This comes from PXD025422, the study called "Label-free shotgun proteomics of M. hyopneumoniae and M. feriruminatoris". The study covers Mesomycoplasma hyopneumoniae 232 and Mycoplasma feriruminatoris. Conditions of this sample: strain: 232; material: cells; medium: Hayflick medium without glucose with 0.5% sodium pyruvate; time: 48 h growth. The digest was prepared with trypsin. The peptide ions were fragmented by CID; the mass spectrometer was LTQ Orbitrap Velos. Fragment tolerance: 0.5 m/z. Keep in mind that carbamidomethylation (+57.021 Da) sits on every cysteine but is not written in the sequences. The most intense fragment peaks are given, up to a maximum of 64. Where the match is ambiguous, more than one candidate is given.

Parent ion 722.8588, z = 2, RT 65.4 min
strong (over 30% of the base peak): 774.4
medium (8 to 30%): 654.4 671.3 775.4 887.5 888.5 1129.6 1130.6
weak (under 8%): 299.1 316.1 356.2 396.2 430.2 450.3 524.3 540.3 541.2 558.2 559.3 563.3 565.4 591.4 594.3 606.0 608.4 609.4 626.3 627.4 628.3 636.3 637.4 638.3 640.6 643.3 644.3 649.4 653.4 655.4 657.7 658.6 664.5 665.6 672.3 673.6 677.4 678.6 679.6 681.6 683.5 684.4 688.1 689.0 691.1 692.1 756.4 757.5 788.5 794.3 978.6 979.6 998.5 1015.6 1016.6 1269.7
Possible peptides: {"WENQLPNLSTDK": "99%"}
Chemical formula: C63H97N17O22
Intensity explained: 76%
Backbone bonds with an ion: 7 of 11
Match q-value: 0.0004
Organism: Mesomycoplasma hyopneumoniae
Annotated peaks: 316.1 is b2, 430.2 is b3, 450.3 is y4, 540.3 is b4-H2O, 541.2 is b4-NH3, 558.2 is b4, 559.3 is b4+i, 563.3 is y5, 565.4 is y10^2, 643.3 is a5, 653.4 is b5-H2O, 654.4 is b5-NH3, 655.4 is b5-NH3+i, 671.3 is b5, 672.3 is b5+i, 677.4 is y6, 756.4 is y7-H2O, 774.4 is y7, 775.4 is y7+i, 887.5 is y8, 888.5 is y8+i, 978.6 is b8-NH3, 979.6 is b8-NH3+i, 998.5 is y9-NH3, 1015.6 is y9, 1016.6 is y9+i, 1129.6 is y10, 1130.6 is y10+i